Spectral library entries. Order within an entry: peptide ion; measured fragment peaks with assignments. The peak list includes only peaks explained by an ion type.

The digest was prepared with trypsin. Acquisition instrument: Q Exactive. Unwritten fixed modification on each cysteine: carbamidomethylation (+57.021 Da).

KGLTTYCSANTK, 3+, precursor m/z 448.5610
pk 129.103 16 "y1-H2O"
pk 131.082 3 "internal SA-CO"
pk 133.044 18 "imm C(cam)"
pk 136.076 100 "imm Y"
pk 141.066 2 "internal SA-H2O"
pk 147.113 7 "y1"
pk 159.077 3 "internal SA"
pk 186.124 2 "b2"
pk 216.099 3 "internal NT"
pk 220.076 2 "internal CS-CO"
pk 230.061 1 "internal CS-H2O"
pk 230.150 4 "y2-H2O"
pk 248.070 4 "internal CS"
pk 248.161 14 "y2"
pk 271.215 1 "a3"
pk 273.121 2 "internal SAN"
pk 281.198 3 "b3-H2O"
pk 299.209 5 "b3"
pk 301.097 4 "internal CSA-H2O"
pk 319.109 4 "internal CSA"
pk 344.194 2 "y3-H2O"
pk 345.178 6 "y3-NH3"
pk 362.205 11 "y3"
pk 374.168 3 "internal SANT"
pk 382.246 11 "b4-H2O"
pk 400.257 5 "b4"
pk 416.217 2 "y4-NH3"
pk 433.152 2 "internal CSAN"
pk 433.242 9 "y4"
pk 473.310 2 "a5"
pk 483.294 14 "b5-H2O"
pk 501.306 14 "b5"
pk 503.251 2 "y5-NH3"
pk 520.275 28 "y5"
pk 646.360 2 "b6-H2O"
pk 662.295 2 "y6-H2O"
pk 663.281 3 "y6-NH3"
pk 664.374 3 "b6"
pk 680.305 16 "y6"
Conf.: 99%

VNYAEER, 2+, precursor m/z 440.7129
pk 102.056 6 "imm E"
pk 112.088 8 "imm R-NH3"
pk 136.076 39 "imm Y"
pk 158.093 17 "y1-NH3"
pk 175.119 64 "y1"
pk 186.124 15 "a2"
pk 197.093 29 "b2-NH3"
pk 201.087 7 "internal AE"
pk 207.113 12 "internal YA-CO"
pk 214.119 36 "b2"
pk 235.108 13 "internal YA"
pk 241.082 4 "internal EE-H2O"
pk 250.119 17 "internal NY-CO"
pk 259.093 3 "internal EE"
pk 278.114 8 "internal NY"
pk 287.136 15 "y2-NH3"
pk 304.162 71 "y2"
pk 349.152 6 "internal NYA"
pk 364.151 5 "internal YAE"
pk 415.195 10 "y3-H2O"
pk 433.207 36 "y3"
pk 487.213 4 "y4-NH3"
pk 504.243 64 "y4"
pk 650.283 5 "y5-NH3"
pk 667.306 100 "y5"
pk 764.323 51 "y6-NH3"
pk 781.349 74 "y6"
Conf.: 99%

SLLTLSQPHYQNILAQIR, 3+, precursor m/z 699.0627
pk 101.071 15 "imm Q"
pk 110.072 14 "imm H"
pk 136.076 12 "imm Y"
pk 157.134 4 "internal LA-CO"
pk 158.093 3 "y1-NH3"
pk 173.129 100 "a2"
pk 175.120 12 "y1"
pk 183.113 2 "b2-H2O"
pk 185.130 2 "internal LA"
pk 187.145 24 "internal LT-CO"
pk 197.129 13 "internal LT-H2O"
pk 201.124 50 "b2"
pk 207.125 10 "internal PH-CO"
pk 215.140 17 "internal LT"
pk 216.099 10 "internal SQ"
pk 235.120 31 "internal PH"
pk 273.135 2 "internal HY-CO"
pk 301.130 4 "internal HY"
pk 314.208 6 "b3"
pk 397.244 4 "b4-H2O"
pk 415.255 5 "b4"
pk 487.299 9 "y4"
pk 600.385 17 "y5"
pk 640.285 2 "internal PHYQN"
pk 713.462 4 "y6"
pk 732.392 6 "y12-NH3²⁺"
pk 784.422 2 "y13²⁺"
pk 827.515 13 "y7"
pk 938.539 2 "y8-NH3"
pk 955.577 29 "y8"
pk 1118.632 48 "y9"
pk 1255.692 36 "y10"
pk 1352.757 67 "y11"
pk 1781.967 6 "y15"
Conf.: 99%

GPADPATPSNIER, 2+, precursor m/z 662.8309
pk 127.087 32 "a2"
pk 141.102 8 "internal PA-CO"
pk 155.082 42 "b2"
pk 158.092 1 "y1-NH3"
pk 169.098 15 "internal PA"
pk 175.119 18 "y1"
pk 185.093 2 "internal PS"
pk 198.125 3 "a3"
pk 208.109 7 "b3-H2O"
pk 226.119 21 "b3"
pk 270.144 4 "internal PAT"
pk 284.124 14 "internal PAD"
pk 299.135 2 "internal PSN"
pk 304.163 1 "y2"
pk 341.146 16 "b4"
pk 358.193 1 "y6²⁺"
pk 399.711 1 "y7-H2O²⁺"
pk 698.350 7 "y6-NH3"
pk 715.375 39 "y6"
pk 816.418 11 "y7"
pk 887.452 9 "y8"
pk 966.509 2 "y9-H2O"
pk 967.483 3 "y9-NH3"
pk 984.514 100 "y9"
pk 1099.531 3 "y10"
Conf.: 99%

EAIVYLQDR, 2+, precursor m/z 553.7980
pk 101.071 7 "imm Q"
pk 102.056 6 "a1"
pk 136.076 17 "imm Y"
pk 158.093 5 "y1-NH3"
pk 173.093 28 "a2"
pk 175.120 37 "y1"
pk 183.077 13 "b2-H2O"
pk 201.088 46 "b2"
pk 296.162 9 "b3-H2O"
pk 314.173 10 "b3"
pk 418.207 11 "y3"
pk 531.291 33 "y4"
pk 694.353 100 "y5"
pk 793.420 70 "y6"
pk 906.505 13 "y7"
pk 977.545 24 "y8"
Conf.: 99%